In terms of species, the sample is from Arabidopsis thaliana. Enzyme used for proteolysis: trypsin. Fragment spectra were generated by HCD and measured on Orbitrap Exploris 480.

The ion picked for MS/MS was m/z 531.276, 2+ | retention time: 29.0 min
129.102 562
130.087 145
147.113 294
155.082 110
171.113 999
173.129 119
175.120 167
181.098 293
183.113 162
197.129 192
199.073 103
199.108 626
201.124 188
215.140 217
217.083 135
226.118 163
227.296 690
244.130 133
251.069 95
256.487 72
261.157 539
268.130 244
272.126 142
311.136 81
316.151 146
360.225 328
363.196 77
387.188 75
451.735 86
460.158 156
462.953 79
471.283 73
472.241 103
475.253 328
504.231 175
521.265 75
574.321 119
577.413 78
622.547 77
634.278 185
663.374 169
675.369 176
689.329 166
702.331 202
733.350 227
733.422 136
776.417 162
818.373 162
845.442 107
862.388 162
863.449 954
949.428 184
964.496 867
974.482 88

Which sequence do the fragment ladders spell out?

Neutral precursor mass: 1060.537 Da, from m/z 531.276 at charge 2+.

The y ladder begins at 19.018 (water plus a proton) and is read from the C-terminus:
y1 147.113: +128.095 = K
y2 261.157: +114.044 = N
y3 360.225: +99.068 = V
y4 475.253: +115.028 = D
y5 574.321: +99.068 = V
y6 675.369: +101.048 = T
y7 776.417: +101.048 = T
y8 863.449: +87.032 = S
y9 964.496: +101.047 = T
Step from the last y ion to MH+: 97.05 = P

b ions, from the N-terminus, starting at a proton (1.007):
b2 199.108: +198.101 = possibly P + T (order not shown)
b4 387.188: +188.080 = possibly G + M, or S + T (order not shown)
b(n) 702.331: +315.143 = residues not identified by this step
Delta (MH+ - H2O - last b): 341.20 = residues not identified by this step

Sequence matched: PTSTTVDVNK (theoretical mass 1060.540 Da).

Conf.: 0.99
Assigned peaks:
129.102	y1-H2O
130.087	y1-NH3
147.113	y1
171.113	a2
173.129	int TV-CO
181.098	b2-H2O
183.113	int TV-H2O
199.108	b2
201.124	int TV
244.130	y2-NH3
261.157	y2
268.130	b3-H2O
316.151	int TVD
360.225	y3
387.188	b4
475.253	y4
574.321	y5
675.369	y6
702.331	b7
776.417	y7
845.442	y8-H2O
863.449	y8
964.496	y9